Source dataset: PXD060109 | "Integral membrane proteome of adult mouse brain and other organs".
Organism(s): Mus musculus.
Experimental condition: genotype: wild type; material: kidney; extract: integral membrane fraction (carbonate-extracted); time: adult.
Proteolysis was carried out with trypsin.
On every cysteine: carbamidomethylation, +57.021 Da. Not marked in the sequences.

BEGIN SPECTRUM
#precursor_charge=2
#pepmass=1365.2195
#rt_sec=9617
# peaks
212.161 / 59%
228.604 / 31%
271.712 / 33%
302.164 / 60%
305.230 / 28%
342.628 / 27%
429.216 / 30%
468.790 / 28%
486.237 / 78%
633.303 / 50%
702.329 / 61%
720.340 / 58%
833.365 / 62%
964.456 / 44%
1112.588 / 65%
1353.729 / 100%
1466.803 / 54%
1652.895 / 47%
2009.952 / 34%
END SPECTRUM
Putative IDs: {"[Gln->pyro-Glu]-QLFGGFSMLLWIGAILCFLAYGIR": 0.90}
Modifications: cyclisation to pyroglutamate on the N-terminus; Theoretical neutral mass: 2728.4273 Da; Precursor error: -1.1 ppm; Matched intensity: 68%; Protein match: Sodium/potassium-transporting ATPase subunit alpha-1 (Atp1a1, Q8VDN2); Taxon: Mus musculus
Marked peaks: 1353.729 = y12, 486.237 = b5, 1112.588 = y9, 833.365 = b8-H2O, 702.329 = b7-H2O, 720.340 = b7, 1466.803 = y13, 633.303 = b6, 1652.895 = y14, 964.456 = b9, 429.216 = b4